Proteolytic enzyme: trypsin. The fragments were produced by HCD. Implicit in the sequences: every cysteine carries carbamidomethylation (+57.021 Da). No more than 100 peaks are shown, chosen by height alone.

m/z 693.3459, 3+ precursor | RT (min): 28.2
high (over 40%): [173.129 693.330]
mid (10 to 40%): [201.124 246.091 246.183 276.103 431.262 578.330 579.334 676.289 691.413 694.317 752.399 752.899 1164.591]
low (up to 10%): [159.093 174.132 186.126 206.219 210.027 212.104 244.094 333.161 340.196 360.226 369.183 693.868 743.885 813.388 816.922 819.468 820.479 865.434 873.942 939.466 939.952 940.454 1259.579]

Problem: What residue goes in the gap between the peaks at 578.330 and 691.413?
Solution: Taking the difference yields 113.083, in agreement with leucine or isoleucine (L/I), residue mass 113.084.

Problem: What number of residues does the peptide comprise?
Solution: 18 residues in total.

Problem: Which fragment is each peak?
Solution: 246.183 y2, 360.226 y3, 431.262 y4, 578.330 y5, 691.413 y6, 819.468 y7, 1164.591 y10, 752.399 y13^2, 816.922 y14^2, 873.942 y15^2, 939.466 y16^2, 201.124 b2, 1259.579 b11, 743.885 y13-17^2, 865.434 y15-17^2, 173.129 a2, 212.104 int PN, 244.094 int NE, 246.091 int MN, 174.132 a2 13C, 579.334 y5 13C, 752.899 y13^2 13C

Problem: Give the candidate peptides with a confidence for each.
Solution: SLMNEPNKTDEQIFANVK
Conf.: confident

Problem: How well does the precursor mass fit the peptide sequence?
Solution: Against the calculated m/z of 693.3456, the error is +0.4 ppm.

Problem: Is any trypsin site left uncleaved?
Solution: Yes; the enzyme missed 1, after K8.